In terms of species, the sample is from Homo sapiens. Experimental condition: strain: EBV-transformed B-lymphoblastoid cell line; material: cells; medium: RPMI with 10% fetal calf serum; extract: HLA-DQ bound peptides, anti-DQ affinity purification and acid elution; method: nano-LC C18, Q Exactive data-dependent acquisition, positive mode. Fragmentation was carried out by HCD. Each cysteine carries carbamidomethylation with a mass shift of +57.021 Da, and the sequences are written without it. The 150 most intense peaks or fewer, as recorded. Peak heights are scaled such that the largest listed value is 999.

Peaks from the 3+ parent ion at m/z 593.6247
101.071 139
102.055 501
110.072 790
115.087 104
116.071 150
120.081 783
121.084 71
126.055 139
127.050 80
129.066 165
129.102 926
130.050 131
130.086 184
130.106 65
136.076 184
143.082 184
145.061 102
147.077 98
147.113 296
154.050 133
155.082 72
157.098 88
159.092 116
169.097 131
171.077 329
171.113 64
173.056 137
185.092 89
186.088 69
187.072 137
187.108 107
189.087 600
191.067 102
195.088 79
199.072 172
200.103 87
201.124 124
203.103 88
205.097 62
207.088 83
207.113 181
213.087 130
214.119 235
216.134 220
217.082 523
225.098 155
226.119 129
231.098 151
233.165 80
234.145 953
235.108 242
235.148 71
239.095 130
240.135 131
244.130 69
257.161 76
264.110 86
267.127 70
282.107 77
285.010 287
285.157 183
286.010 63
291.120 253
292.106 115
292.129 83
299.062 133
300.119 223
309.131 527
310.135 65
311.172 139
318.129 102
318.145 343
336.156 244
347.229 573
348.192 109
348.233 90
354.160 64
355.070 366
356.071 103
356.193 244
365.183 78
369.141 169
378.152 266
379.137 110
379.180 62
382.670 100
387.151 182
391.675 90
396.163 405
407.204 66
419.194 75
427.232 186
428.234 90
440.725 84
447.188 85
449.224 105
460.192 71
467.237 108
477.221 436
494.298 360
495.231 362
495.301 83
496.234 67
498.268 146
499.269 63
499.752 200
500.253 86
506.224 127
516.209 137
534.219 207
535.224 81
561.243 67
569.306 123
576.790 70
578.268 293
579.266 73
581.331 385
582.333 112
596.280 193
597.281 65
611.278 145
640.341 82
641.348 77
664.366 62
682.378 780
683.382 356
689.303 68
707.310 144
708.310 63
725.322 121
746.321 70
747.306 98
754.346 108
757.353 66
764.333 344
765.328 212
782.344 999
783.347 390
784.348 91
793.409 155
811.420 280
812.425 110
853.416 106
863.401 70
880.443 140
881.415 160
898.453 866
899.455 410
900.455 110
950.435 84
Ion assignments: 147.11 is y1; 234.15 is y2; 347.23 is y3; 494.30 is y4; 581.33 is y5; 682.38 is y6; 811.42 is y7; 898.45 is y8; 309.13 is b3; 396.16 is b4; 495.23 is b5; 596.28 is b6; 725.32 is b7; 782.34 is b8; 391.68 is b8²⁺; 881.42 is b9; 129.10 is y1-H2O; 130.09 is y1-NH3; 216.13 is y2-H2O; 664.37 is y6-H2O; 793.41 is y7-H2O; 880.44 is y8-H2O; 440.73 is y8-H2O²⁺; 291.12 is b3-H2O; 292.11 is b3-NH3; 378.15 is b4-H2O; 379.14 is b4-NH3; 477.22 is b5-H2O; 578.27 is b6-H2O; 707.31 is b7-H2O; 354.16 is b7-H2O²⁺; 764.33 is b8-H2O; 382.67 is b8-H2O²⁺; 863.40 is b9-H2O; 950.44 is b10-H2O; 467.24 is a5; 754.35 is a8; 853.42 is a9; 157.10 is internal GV; 169.10 is internal SV-H2O; 171.08 is internal TS-H2O; 187.07 is internal EG; 187.11 is internal SV; 189.09 is internal TS; 195.09 is internal GH; 199.07 is internal SE-H2O; 201.12 is internal VT; 203.10 is internal TE-CO; 207.09 is internal HS-H2O; 207.11 is internal SF-CO; 213.09 is internal TE-H2O; 217.08 is internal SE; 225.10 is internal HS; 226.12 is internal GVS-H2O; 231.10 is internal TE; 235.11 is internal SF; 244.13 is internal GVS; 300.12 is internal SET-H2O; 318.13 is internal SET; 318.15 is internal TSF-H2O; 336.16 is internal TSF; 348.19 is internal SFL; 102.06 is Imm-E; 110.07 is Imm-H; 120.08 is Imm-F; 121.08 is Imm-F M+1; 130.11 is y1-H2O M+1; 235.15 is y2 M+1; 310.14 is b3 M+1; 348.23 is y3 M+1; 495.30 is y4 M+1; 496.23 is b5 M+1; 579.27 is b6-H2O M+1; 582.33 is y5 M+1; 597.28 is b6 M+1; 683.38 is y6 M+1; 708.31 is b7-H2O M+1; 783.35 is b8 M+1; 784.35 is b8 M+2; 812.43 is y7 M+1; 899.46 is y8 M+1; 900.46 is y8 M+2
Proposed sequence: NGHSVTEGVSETSFLSK
Probability: 99%
PTMs: none
Formula: C75H119N21O29
Calculated mass: 1777.8483 Da
Precursor mass error: +2.3 ppm
Backbone bonds with an ion: 14 of 16
Measured neutral mass: 1777.852 Da
Residues whose order the peaks leave open: N1-H3